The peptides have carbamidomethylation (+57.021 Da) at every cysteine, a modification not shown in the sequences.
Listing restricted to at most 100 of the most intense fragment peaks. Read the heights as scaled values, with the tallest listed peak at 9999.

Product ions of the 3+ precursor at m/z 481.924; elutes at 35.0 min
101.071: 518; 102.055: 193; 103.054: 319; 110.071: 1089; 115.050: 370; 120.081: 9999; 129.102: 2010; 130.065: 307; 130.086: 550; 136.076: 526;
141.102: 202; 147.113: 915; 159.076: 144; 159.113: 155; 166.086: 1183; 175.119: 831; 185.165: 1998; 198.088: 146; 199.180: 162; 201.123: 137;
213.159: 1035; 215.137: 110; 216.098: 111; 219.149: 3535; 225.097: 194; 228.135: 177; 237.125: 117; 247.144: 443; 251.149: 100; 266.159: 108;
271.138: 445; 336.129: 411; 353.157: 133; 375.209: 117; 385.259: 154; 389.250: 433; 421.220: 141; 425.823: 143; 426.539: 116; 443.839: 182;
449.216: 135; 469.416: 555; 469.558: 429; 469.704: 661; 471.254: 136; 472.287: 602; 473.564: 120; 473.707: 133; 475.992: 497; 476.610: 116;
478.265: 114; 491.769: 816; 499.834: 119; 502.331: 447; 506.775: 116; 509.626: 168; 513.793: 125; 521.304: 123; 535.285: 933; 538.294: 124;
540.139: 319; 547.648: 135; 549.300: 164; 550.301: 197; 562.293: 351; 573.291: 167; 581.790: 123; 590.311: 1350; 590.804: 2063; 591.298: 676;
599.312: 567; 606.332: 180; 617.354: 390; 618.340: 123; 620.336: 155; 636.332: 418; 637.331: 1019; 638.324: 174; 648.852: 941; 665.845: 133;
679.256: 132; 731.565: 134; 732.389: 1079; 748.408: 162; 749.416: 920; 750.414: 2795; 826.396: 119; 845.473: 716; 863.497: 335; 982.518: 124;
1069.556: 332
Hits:
1) FVQSHLDDLK[+114.0429]K: 0.99
Modified residues: a diglycine remnant of ubiquitin on K10 | Molecular formula: C64H102N18O20 | Monoisotopic mass: 1442.7518 Da | Explained intensity: 57% | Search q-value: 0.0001 | Protein: RRP12-like protein (Rrp12, Q6P5B0) | Position in protein: 810-820 | Protein's organism: Mus musculus | Stretches of unproven order: none
Matched peaks:
120.081: imm. F
219.149: a2
590.804: y9-NH3++
129.102: y1-H2O
590.311: y9-H2O++
110.071: imm. H
732.389: y5
648.852: y10++
535.285: y8++
147.113: y1
491.769: y7++
845.473: y6
599.312: y9++
130.086: y1-NH3
101.071: imm. Q
502.331: y3
247.144: b2
389.250: y2
617.354: y4
1069.556: y8
225.097: int SH
228.135: int VQ
198.088: int QS-H2O
471.254: int DLK[+114.0429]
353.157: int QSH
982.518: y7
216.098: int QS
251.149: int HL

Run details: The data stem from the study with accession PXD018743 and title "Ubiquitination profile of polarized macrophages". The sample was taken from Mus musculus. The study profiles protein ubiquitination in mouse macrophages polarized by different stimuli. Macrophages treated with PBS (control), LPS (pro-inflammatory) or IL-4 (alternative stimulation) were subjected to ubiquitin-remnant (K-ε-GG) peptide enrichment and label-free LC-MS/MS, one run per condition. Sample details: material: macrophages; treatment: lipopolysaccharide; extract: K-ε-GG ubiquitin remnant peptide enrichment. Proteolytic enzyme: trypsin. Spectra were acquired by HCD fragmentation; the instrument was Q Exactive.